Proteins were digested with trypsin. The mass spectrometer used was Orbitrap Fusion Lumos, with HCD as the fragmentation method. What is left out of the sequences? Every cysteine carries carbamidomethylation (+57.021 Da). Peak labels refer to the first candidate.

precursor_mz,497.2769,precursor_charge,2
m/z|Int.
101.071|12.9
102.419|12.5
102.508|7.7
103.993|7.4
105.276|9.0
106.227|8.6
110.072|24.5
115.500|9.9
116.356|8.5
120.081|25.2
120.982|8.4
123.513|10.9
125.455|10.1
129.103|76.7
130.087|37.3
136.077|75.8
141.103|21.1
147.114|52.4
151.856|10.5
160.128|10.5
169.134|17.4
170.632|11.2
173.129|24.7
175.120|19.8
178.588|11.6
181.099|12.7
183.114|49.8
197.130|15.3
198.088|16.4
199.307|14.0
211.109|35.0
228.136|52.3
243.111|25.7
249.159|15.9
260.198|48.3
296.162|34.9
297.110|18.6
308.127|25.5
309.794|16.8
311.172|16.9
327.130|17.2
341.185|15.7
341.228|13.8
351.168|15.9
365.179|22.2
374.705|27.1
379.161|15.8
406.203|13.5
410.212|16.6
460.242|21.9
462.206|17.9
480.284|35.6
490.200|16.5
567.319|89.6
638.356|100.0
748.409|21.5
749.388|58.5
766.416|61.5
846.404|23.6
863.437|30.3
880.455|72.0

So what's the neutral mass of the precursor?
992.539 Da = 2 × (m/z − 1.00728).

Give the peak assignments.
147.114: y1
260.198: y2
480.284: y4
567.319: y5
638.356: y6
766.416: y7
880.455: y8
228.136: b2
129.103: y1-18
130.087: y1-17
311.172: y6-17(2+)
748.409: y7-18
749.388: y7-17
374.705: y7-18(2+)
863.437: y8-17
211.109: b2-17
243.111: internal-NQ
308.127: internal-SGY
379.161: internal-ASGY
101.071: imm Q
136.077: imm Y

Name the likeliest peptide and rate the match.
{"LNQASGYIK": "very high"}

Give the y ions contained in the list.
y1, y2, y4, y5, y6, y7 and y8.

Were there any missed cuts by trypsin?
There are none.

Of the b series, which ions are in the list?
b2.

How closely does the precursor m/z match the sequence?
The calculated value is m/z 497.2718, and the resulting error is +10.2 ppm.